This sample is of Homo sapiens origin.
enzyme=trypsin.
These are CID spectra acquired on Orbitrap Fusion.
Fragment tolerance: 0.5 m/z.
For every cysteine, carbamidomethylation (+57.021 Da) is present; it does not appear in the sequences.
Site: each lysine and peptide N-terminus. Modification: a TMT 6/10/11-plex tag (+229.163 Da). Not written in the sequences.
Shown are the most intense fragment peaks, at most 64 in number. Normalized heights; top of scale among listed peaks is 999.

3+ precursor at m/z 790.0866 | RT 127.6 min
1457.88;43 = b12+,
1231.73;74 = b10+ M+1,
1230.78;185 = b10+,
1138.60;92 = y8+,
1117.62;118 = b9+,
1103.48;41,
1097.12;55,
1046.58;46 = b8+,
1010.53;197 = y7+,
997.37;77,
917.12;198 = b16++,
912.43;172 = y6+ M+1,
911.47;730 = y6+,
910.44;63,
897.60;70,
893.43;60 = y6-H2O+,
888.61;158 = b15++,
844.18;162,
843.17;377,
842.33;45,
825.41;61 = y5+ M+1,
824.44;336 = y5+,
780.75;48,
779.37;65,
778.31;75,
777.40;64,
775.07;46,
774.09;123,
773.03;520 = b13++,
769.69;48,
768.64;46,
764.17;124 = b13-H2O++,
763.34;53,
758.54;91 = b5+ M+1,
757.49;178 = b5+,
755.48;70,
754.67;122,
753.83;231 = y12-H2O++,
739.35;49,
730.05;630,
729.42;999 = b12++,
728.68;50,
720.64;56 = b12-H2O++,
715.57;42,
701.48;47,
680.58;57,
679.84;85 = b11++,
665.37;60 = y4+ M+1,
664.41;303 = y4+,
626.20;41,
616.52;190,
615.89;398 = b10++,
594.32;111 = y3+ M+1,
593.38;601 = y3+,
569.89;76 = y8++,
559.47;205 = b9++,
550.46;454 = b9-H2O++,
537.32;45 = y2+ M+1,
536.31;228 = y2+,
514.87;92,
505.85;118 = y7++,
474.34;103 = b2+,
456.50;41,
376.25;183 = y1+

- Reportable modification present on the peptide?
  No reportable modification.

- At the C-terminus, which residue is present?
  K, that is, lysine.

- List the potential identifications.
  - MLPSVSTTAIQVSCAGCK (confidence 0.99)

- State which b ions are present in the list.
  b2, b5, b8, b9, b10, b11, b12, b13, b15 and b16.

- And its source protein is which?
  Zinc finger MYM-type protein 1 (ZMYM1, Q5SVZ6), residues 76 to 93.

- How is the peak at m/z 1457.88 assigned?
  For m/z 1457.88, the assignment is b12+: the first 12 residues (MLPSVSTTAIQV), charge 1+.

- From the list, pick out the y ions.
  y1, y2, y3, y4, y5, y6, y7 and y8.